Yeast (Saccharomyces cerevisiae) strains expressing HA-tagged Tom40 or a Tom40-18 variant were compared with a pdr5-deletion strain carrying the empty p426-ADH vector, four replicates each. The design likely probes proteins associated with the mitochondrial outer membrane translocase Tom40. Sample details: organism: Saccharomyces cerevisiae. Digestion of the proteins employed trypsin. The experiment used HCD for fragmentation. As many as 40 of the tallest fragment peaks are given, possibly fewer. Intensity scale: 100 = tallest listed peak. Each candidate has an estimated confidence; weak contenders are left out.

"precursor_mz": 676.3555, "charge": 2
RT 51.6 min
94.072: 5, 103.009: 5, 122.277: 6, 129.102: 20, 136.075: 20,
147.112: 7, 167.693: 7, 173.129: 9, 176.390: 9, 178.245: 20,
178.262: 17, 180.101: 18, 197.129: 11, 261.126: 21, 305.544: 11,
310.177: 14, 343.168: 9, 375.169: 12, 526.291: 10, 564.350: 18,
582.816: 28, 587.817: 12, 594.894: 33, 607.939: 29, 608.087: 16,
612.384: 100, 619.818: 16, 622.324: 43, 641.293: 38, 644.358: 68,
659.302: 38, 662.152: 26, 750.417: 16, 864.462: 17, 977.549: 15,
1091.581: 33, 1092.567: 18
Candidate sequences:
1. IM[Oxidation]NLNKPSQYK - 0.99
Molecular formula: C59H98N16O18S | Theoretical neutral mass: 1350.6966 Da | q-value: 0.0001 | Measured neutral mass: 1350.696 Da
Peak identities: 147.112 [y1], 310.177 [y2], 622.324 [y5], 750.417 [y6], 864.462 [y7], 977.549 [y8], 1091.581 [y9], 619.818 [y10^2], 261.126 [b2], 375.169 [b3], 129.102 [y1-H2O], 587.817 [y10-CH4SO^2], 197.129 [b2-CH4SO], 644.358 [prec-CH4SO^2], 136.075 [immonium Y]